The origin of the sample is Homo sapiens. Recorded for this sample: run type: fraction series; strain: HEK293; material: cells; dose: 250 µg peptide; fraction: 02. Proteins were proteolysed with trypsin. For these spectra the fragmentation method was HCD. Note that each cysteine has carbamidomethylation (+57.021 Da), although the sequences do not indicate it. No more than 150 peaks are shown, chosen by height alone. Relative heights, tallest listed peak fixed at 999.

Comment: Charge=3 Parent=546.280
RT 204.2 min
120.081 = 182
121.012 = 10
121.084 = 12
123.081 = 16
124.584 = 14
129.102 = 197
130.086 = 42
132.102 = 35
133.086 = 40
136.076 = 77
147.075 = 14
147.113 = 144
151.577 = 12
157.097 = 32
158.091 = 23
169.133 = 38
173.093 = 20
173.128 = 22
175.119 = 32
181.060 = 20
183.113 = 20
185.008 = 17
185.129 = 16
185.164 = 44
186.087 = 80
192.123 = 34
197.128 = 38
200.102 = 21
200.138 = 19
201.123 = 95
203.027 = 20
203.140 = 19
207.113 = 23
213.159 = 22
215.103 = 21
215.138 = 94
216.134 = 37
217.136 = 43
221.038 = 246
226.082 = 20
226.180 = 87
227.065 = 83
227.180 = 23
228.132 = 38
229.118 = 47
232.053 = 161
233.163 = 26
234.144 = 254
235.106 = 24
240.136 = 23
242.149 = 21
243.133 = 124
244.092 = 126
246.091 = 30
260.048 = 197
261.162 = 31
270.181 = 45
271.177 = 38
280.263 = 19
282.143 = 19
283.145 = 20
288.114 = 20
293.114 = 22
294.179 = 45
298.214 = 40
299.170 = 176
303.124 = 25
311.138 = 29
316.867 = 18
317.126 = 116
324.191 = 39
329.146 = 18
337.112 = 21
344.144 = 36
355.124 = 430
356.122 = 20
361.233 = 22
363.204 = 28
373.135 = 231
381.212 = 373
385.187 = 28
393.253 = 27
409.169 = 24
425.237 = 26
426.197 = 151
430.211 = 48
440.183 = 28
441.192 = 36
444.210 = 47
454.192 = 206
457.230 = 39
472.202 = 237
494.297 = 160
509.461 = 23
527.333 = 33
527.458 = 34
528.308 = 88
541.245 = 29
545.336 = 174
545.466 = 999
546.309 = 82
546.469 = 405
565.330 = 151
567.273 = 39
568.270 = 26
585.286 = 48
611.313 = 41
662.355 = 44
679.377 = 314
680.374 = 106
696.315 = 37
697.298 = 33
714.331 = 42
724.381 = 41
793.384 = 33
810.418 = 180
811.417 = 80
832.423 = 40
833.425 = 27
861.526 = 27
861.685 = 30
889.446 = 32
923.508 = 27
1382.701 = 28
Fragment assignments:
- 147.113: y1
- 234.144: y2
- 381.212: y3
- 494.297: y4
- 565.330: y5
- 679.377: y6
- 810.418: y7
- 923.508: y8
- 373.135: b3
- 472.202: b4
- 585.286: b5
- 714.331: b6
- 129.102: y1-H2O
- 130.086: y1-NH3
- 216.134: y2-H2O
- 363.204: y3-H2O
- 662.355: y6-NH3
- 793.384: y7-NH3
- 227.065: b2-H2O
- 355.124: b3-H2O
- 454.192: b4-H2O
- 567.273: b5-H2O
- 696.315: b6-H2O
- 697.298: b6-NH3
- 444.210: a4
- 158.091: internal NA-CO
- 185.129: internal AI
- 185.164: internal VI-CO
- 186.087: internal NA
- 200.138: internal QV-CO
- 207.113: internal FS-CO
- 213.159: internal VI
- 215.138: internal IQ[Deamidated]-CO
- 228.132: internal QV
- 233.163: internal IF-CO
- 235.106: internal FS
- 243.133: internal IQ[Deamidated]
- 244.092: internal DQ
- 246.091: internal MN
- 261.162: internal IF
- 299.170: internal NAI
- 317.126: internal MNA
- 430.211: internal LMNA
- 120.081: immonium F
- 121.084: immonium F isotope
- 680.374: y6 isotope
- 811.417: y7 isotope
Shortlist: {"EDQVIQ[Deamidated]LMNAIFSK": 0.85, "EDQVIQLMNAIFSK via the M+1 peak": 0.10}
Molecular formula: C72H117N17O24S
Calculated monoisotopic mass: 1635.8178 Da
Matched intensity: 52%
Bonds covered: 11 of 13
Protein match: Dolichyl-diphosphooligosaccharide--protein glycosyltransferase subunit 2 (RPN2, P04844)
Position in protein: 230-243
Species: Homo sapiens
Measured neutral mass: 1635.818 Da